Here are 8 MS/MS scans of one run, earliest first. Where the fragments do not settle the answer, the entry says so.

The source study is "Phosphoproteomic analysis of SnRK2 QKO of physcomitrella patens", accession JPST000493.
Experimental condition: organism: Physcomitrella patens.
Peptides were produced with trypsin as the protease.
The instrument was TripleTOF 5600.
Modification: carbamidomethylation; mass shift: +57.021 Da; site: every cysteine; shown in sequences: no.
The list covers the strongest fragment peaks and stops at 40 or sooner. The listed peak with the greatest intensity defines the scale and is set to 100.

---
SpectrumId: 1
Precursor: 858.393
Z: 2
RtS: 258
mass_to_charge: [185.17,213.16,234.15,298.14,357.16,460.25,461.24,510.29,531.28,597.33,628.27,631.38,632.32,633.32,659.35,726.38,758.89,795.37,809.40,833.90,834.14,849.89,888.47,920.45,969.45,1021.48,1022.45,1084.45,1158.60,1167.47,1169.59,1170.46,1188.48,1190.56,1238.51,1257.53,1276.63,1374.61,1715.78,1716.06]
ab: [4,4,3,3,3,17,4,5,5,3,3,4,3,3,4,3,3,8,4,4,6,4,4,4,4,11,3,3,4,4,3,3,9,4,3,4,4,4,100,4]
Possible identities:
- VLESVS(ph)PEYTAPESK [98%]
PTMs: phosphorylation on S6
Intensity explained: 71%
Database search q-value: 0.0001
Order not fixed by the main ion series: V1-E3, S4-V5, P7-E8, P12-E13, S14-K15
Ion assignments: 185.17 is a2; 234.15 is y2; 298.14 is int APE; 460.25 is y4; 510.29 is b5-18; 531.28 is y5; 597.33 is b6-98; 632.32 is y6; 795.37 is y7; 809.40 is precursor-98^2+; 849.89 is precursor-17^2+; 1021.48 is y9; 1084.45 is b9; 1167.47 is b10-18; 1170.46 is y10-18; 1188.48 is y10; 1374.61 is y12; 1715.78 is precursor

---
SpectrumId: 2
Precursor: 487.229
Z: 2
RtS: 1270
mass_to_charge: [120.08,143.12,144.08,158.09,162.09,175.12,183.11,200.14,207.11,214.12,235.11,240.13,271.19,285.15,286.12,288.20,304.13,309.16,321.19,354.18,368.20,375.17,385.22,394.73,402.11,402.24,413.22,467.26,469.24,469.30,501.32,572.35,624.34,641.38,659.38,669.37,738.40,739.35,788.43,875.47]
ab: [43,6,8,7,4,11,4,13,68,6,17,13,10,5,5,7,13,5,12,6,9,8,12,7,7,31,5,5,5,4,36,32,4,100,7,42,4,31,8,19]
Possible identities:
- SFS(ph)AVNLR [99%]
PTMs: phosphorylation on S3
Intensity explained: 70%
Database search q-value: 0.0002
Order not fixed by the main ion series: S1-F2
Ion assignments: 120.08 is immonium F; 158.09 is y1-17; 175.12 is y1; 207.11 is a2; 235.11 is b2; 285.15 is int AVN; 288.20 is y2; 304.13 is b3-98; 321.19 is y6-98^2+; 375.17 is b4-98; 385.22 is y3-17; 394.73 is y7-98^2+; 402.24 is y3; 501.32 is y4; 572.35 is y5; 641.38 is y6-98; 739.35 is y6; 788.43 is y7-98

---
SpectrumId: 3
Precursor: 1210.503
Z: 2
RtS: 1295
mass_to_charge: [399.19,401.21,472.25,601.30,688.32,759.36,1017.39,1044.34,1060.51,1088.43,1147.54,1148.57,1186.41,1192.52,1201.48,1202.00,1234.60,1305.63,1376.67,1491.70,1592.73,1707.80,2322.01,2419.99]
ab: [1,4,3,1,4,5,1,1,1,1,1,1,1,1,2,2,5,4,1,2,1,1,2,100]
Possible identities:
- TDS(ph)LTDDTDAASSSTLASEAPER [40%]
- T(ph)DSLTDDTDAASSSTLASEAPER [35%]
- TDSLT(ph)DDTDAASSSTLASEAPER [20%]
Too few site-determining ions to place the modification firmly.
Ion assignments (first sequence): 399.19 is b4-98; 401.21 is y3; 472.25 is y4; 601.30 is y5; 688.32 is y6; 759.36 is y7; 1017.39 is b10-98; 1044.34 is b9; 1088.43 is b11-98; 1186.41 is b11; 1201.48 is precursor-18^2+; 1202.00 is precursor-17^2+; 1234.60 is y12; 1305.63 is y13; 1376.67 is y14; 1491.70 is y15; 1592.73 is y16; 1707.80 is y17; 2419.99 is precursor

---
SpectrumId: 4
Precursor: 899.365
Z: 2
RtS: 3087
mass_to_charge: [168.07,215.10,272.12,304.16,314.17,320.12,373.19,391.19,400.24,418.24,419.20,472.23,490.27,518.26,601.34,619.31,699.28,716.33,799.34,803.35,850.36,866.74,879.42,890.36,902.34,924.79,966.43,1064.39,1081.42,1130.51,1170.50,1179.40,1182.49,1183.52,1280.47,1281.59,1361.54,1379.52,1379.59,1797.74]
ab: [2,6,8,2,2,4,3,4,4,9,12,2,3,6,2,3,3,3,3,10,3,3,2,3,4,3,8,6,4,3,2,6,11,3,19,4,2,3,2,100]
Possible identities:
- VDGFVTDYSDS(ph)DLER [80%]
- VDGFVTDYS(ph)DSDLER [20%]
Too few site-determining ions to place the modification firmly.
Ion assignments (first sequence): 215.10 is b2; 272.12 is b3; 304.16 is y2; 320.12 is int DGF; 419.20 is b4; 490.27 is a5; 518.26 is b5; 619.31 is b6; 699.28 is y5; 716.33 is b7-18; 803.35 is y7-98; 850.36 is precursor-98^2+; 890.36 is precursor-18^2+; 966.43 is b9-18; 1064.39 is y8; 1179.40 is y9; 1182.49 is y10-98; 1280.47 is y10; 1361.54 is y11-18; 1379.52 is y11

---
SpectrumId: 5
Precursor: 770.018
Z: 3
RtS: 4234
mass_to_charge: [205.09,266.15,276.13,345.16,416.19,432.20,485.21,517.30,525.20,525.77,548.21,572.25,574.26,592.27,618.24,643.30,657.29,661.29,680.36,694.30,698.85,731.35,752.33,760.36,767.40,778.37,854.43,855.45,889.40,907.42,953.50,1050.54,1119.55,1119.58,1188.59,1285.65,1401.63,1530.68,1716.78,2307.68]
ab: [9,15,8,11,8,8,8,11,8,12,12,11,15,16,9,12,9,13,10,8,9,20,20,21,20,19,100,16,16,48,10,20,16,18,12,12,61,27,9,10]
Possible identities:
- FGASSAASVEPSS(ph)PVSSYADALK [95%]
PTMs: phosphorylation on S13
Intensity explained: 68%
Order not fixed by the main ion series: F1-G2, S4-A7, S8-V9, P11-S13, A19-K23
Ion assignments: 205.09 is b2; 276.13 is b3; 345.16 is b4-18; 517.30 is y5; 525.77 is y10^2+; 574.26 is b7-18; 592.27 is b7; 661.29 is b8-18; 680.36 is y6; 760.36 is b9-18; 767.40 is y7; 778.37 is b9; 854.43 is y8; 889.40 is b10-18; 907.42 is b10; 953.50 is y9; 1050.54 is y10; 1119.58 is y11-98; 1401.63 is y13; 1530.68 is y14; 1716.78 is y16

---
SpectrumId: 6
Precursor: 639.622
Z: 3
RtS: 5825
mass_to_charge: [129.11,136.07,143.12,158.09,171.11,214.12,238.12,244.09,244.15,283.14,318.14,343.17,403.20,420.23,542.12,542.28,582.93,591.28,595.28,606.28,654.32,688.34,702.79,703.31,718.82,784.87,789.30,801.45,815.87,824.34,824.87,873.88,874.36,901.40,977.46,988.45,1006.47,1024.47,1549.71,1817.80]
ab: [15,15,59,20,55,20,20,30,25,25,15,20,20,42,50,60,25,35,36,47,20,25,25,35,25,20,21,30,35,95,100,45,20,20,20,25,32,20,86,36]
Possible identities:
- VAVNES(ph)GRPSSFGETSGR [55%]
- VAVNESGRPSS(ph)FGETSGR [20%]
- VAVNESGRPS(ph)SFGETSGR [10%]
Too few site-determining ions to place the modification firmly.
Ion assignments (first sequence): 143.12 is a2; 158.09 is y1-17; 171.11 is b2; 244.09 is int NE; 403.20 is y4-17; 420.23 is y4; 606.28 is y6; 702.79 is y13^2+; 824.34 is y15^2+; 873.88 is y16^2+; 1006.47 is y10-18; 1024.47 is y10; 1549.71 is y15-98; 1817.80 is y17

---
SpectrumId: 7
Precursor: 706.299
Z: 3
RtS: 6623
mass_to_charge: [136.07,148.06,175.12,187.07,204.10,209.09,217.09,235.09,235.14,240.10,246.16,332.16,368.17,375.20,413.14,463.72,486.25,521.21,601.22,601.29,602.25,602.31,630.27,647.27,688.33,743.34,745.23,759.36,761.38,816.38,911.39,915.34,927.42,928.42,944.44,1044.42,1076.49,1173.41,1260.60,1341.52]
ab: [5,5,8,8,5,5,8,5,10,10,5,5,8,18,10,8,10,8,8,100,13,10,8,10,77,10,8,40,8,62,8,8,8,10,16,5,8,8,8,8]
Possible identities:
- VYS(ph)NSNLGEEQGASPEEAR [65%]
- VYSNS(ph)NLGEEQGASPEEAR [35%]
Too few site-determining ions to place the modification firmly.
Ion assignments (first sequence): 175.12 is y1; 235.14 is a2; 246.16 is y2; 332.16 is b3-98; 375.20 is y3; 463.72 is y9-18^2+; 601.29 is y5; 630.27 is y12^2+; 647.27 is b6-98; 688.33 is y6; 759.36 is y7; 816.38 is y8; 915.34 is b8; 927.42 is y9-17; 944.44 is y9; 1044.42 is b9; 1341.52 is b12-17

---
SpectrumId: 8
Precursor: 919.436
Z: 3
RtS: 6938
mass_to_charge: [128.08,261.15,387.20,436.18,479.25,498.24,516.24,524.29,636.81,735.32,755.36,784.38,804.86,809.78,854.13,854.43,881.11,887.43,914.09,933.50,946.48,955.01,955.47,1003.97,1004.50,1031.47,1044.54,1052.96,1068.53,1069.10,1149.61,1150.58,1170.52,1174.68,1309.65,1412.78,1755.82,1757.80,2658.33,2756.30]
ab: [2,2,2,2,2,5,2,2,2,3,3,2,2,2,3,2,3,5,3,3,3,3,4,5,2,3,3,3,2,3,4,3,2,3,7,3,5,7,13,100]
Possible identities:
- GGVNPVKPGTNQPGT(ph)LQGGGT(ph)RYVGGK [90%]
PTMs: phosphorylation on T15 and phosphorylation on T21
Intensity explained: 60%
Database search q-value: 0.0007
Order not fixed by the main ion series: G1-K7, P8-Q12, P13-T15, L16-Q17, G18-V24, G25-K27
Ion assignments: 261.15 is y3; 516.24 is y10^2+; 636.81 is y12^2+; 755.36 is y15-98^2+; 854.43 is b17-18^2+; 933.50 is y10-98; 955.47 is y19-98^2+; 1003.97 is y20-98^2+; 1004.50 is b11-17; 1031.47 is y10; 1052.96 is y20^2+; 1068.53 is b22-98^2+; 1149.61 is b12; 2756.30 is precursor